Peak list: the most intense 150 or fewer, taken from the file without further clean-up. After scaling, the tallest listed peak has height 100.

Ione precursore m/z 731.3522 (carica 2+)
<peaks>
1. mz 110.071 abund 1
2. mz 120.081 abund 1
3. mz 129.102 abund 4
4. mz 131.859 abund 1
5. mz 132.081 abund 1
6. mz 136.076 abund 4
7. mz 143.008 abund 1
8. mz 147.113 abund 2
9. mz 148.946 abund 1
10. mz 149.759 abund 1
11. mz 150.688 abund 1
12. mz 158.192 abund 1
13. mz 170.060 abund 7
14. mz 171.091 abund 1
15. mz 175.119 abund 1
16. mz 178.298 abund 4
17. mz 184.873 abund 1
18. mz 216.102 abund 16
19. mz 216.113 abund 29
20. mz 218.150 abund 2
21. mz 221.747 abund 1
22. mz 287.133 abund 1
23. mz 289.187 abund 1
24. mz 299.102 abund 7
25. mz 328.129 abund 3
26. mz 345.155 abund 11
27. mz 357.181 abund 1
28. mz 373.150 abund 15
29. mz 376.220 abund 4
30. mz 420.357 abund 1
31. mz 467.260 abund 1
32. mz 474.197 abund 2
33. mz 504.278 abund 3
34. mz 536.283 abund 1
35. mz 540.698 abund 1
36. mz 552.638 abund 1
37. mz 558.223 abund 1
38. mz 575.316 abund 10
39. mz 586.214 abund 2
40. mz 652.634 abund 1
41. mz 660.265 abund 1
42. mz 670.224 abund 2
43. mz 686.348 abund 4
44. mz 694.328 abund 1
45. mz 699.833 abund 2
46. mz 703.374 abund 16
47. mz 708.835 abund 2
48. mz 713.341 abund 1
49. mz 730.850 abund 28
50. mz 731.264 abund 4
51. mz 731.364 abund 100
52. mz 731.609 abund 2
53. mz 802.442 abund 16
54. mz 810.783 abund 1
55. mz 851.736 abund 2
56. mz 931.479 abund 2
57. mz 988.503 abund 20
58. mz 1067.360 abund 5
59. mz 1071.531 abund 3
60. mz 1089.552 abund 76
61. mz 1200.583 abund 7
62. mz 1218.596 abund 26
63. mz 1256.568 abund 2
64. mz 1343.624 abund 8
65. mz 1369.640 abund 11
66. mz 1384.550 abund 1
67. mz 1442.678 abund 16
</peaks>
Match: (+57.02)-WETGEVQAQSAAK
Posterior probability: 0.80
Fragment ions: 129.102: y1-H2O, 147.113: y1, 216.113: a1, 218.150: y2, 287.133: int. AQS, 289.187: y3, 345.155: a2, 373.150: b2, 376.220: y4, 474.197: b3, 504.278: y5, 575.316: y6, 660.265: b5, 686.348: y7-NH3, 703.374: y7, 802.442: y8, 931.479: y9, 988.503: y10, 1089.552: y11, 1200.583: y12-H2O, 1218.596: y12

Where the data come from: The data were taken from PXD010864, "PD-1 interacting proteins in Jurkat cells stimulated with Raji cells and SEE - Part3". The sample was sourced from Homo sapiens. The digestion used trypsin. What were the spectra measured on? Orbitrap Fusion Lumos. These are deconvoluted peaks, so an ion of higher charge, the precursor included, can appear at its 1+ m/z.